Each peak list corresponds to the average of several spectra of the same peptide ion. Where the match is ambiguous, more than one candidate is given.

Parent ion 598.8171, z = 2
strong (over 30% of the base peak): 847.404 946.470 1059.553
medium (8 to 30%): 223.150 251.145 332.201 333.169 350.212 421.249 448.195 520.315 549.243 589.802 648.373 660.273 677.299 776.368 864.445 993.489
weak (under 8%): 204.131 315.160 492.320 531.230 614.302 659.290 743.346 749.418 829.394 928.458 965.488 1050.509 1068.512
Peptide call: HLVAVQTDEGK (confidence 99%)
Chemical formula: C51H85N15O18 | Matched intensity: 98% | Residues the ladder does not order: none
Matched peaks: 204.13 y2, 223.15 a2, 251.15 b2, 315.16 y3-H2O, 332.20 b3-H2O, 333.17 y3, 350.21 b3, 421.25 b4, 448.20 y4, 492.32 a5, 520.32 b5, 531.23 y5-H2O, 549.24 y5, 589.80 p-H2O^2, 648.37 b6, 659.29 y6-H2O, 660.27 y6-NH3, 677.30 y6, 749.42 b7, 776.37 y7, 829.39 y8-H2O, 847.40 y8, 864.45 b8, 928.46 y9-H2O, 946.47 y9, 965.49 a9, 993.49 b9, 1050.51 b10, 1059.55 y10

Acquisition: The sample comes from Zea mays. Note that fragmentation was by CID.